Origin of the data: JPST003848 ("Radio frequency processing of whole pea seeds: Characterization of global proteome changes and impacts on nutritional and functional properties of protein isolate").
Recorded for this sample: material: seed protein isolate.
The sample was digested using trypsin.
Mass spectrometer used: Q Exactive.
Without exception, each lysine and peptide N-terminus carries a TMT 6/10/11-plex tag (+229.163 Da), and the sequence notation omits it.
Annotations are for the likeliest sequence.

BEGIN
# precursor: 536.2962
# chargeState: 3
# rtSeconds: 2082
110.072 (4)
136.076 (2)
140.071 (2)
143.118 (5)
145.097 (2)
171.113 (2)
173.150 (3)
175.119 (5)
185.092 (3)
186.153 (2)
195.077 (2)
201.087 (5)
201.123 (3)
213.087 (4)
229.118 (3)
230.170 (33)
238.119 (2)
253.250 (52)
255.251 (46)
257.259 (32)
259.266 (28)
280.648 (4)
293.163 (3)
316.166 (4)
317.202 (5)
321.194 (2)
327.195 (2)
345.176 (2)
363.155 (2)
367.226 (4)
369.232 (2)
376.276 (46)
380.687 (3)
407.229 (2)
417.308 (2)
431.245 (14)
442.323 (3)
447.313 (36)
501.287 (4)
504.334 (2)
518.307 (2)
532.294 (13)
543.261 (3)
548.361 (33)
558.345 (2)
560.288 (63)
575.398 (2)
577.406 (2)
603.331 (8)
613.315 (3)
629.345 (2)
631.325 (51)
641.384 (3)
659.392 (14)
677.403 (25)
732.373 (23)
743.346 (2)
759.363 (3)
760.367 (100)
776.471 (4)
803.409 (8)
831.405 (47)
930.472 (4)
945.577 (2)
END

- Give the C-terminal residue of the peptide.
  That is lysine (K).

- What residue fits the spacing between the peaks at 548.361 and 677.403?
  Gap: 129.042 | Match: glutamate (E) | Residue mass: 129.043

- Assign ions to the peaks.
  143.118 = AV-CO internal; 171.113 = AV internal; 201.087 = EA internal; 201.123 = VE-CO internal; 229.118 = VE internal; 230.170 = cleaved tag; 317.202 = b1; 376.276 = y1; 431.245 = b2; 447.313 = y2; 532.294 = a3; 543.261 = b3-NH3; 548.361 = y3; 560.288 = b3; 603.331 = a4; 613.315 = b4-H2O; 631.325 = b4; 659.392 = y4-H2O; 677.403 = y4; 732.373 = a5; 743.346 = b5-NH3; 760.367 = b5; 776.471 = y5; 803.409 = a6; 831.405 = b6; 930.472 = b7

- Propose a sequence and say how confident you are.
  SNEAEAVETAK [confident, 99%]

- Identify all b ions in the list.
  b1, b2, b3, b4, b5, b6 and b7.